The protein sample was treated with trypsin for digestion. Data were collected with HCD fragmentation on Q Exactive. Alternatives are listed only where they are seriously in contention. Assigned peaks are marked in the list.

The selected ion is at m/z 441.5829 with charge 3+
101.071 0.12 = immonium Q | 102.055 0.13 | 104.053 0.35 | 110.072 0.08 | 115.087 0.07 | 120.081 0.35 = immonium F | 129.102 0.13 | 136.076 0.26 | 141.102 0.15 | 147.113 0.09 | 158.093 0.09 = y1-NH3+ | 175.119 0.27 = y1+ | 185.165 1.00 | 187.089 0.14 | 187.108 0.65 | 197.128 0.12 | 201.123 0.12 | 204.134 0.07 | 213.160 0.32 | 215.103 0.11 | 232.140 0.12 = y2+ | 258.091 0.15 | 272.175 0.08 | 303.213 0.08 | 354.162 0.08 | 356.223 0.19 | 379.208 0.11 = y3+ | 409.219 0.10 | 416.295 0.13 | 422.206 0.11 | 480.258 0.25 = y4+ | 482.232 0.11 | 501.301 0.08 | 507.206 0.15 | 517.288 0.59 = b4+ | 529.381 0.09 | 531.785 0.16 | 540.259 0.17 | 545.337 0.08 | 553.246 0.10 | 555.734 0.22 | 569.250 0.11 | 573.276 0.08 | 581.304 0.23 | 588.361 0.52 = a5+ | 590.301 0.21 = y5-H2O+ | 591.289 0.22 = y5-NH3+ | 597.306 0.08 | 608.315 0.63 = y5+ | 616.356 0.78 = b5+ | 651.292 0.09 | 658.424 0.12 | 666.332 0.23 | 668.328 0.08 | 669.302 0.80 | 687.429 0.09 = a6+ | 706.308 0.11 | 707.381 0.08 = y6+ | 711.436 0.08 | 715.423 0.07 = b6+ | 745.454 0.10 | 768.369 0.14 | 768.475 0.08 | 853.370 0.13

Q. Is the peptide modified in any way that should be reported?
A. No, none to report.

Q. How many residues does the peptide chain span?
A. It has 11 residues.

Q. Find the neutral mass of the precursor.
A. M = (m/z − 1.00728) × 3 = 1321.727 Da.

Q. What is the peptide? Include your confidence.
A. RFVNVVQTFGR - almost certain